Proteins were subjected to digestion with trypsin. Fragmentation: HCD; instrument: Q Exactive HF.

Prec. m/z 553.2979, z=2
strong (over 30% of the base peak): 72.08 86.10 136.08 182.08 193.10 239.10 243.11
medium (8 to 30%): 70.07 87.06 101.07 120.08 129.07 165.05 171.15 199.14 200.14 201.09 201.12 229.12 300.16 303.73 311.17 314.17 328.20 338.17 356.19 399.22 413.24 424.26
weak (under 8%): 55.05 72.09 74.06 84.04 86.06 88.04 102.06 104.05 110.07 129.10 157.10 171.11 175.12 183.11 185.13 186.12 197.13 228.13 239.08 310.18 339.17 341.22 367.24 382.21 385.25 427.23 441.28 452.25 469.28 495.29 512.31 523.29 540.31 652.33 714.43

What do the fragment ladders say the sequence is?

Since the precursor at m/z 553.2979 has charge 2+, its neutral mass is 1104.581 Da.

y series, read from the C-terminus, beginning at water plus a proton (19.018):
y1 182.08: +163.06 = Y
y2 239.10: +57.02 = G
y3 338.17: +99.07 = V
How far from the last y ion to MH+? 767.42 = a stretch that the mass alone does not identify

With a proton (1.007) as the starting point, the b ladder from the N-terminus reads:
b? 129.07: +128.06 = a gap (could be Q, or A + G, in either order)
b? 243.11: +114.04 = N
b? 356.19: +113.08 = L/I
b? 469.28: +113.09 = L/I
b? 540.31: +71.03 = A

Between the cleavages of b 540.31 and y 338.17, by the precursor mass: 228.12 = a gap (could be D + L/I, or E + V, in either order)

Partial sequence: <gap 128.06>NLLA<gap 228.12>VGY. Each L may be isoleucine.

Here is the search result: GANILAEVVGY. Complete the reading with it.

Gap 128.06 -> GA (128.059)
Gap 228.12 -> EV (228.111)
Calculated mass 1104.582 Da; observed 1104.581 Da.

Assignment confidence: firm, 99%
Peaks accounted for:
  182.08 y1+
  239.10 y2+
  338.17 y3+
  129.07 b2+
  243.11 b3+
  356.19 b4+
  469.28 b5+
  540.31 b6+
  339.17 b4-NH3+
  452.25 b5-NH3+
  523.29 b6-NH3+
  652.33 b7-NH3+
  101.07 a2+
  328.20 a4+
  441.28 a5+
  129.10 internal-VG-CO
  157.10 internal-VG
  171.15 internal-VV-CO
  185.13 internal-LA
  199.14 internal-VV
  200.14 internal-NI-CO
  201.09 internal-AE
  201.12 internal-EV-CO
  228.13 internal-NI
  229.12 internal-EV
  300.16 internal-AEV
  314.17 internal-LAE
  341.22 internal-NIL
  399.22 internal-AEVV
  413.24 internal-LAEV
  72.08 immonium V
  84.04 immonium E-H2O
  86.10 immonium L/I
  87.06 immonium N
  102.06 immonium E
  136.08 immonium Y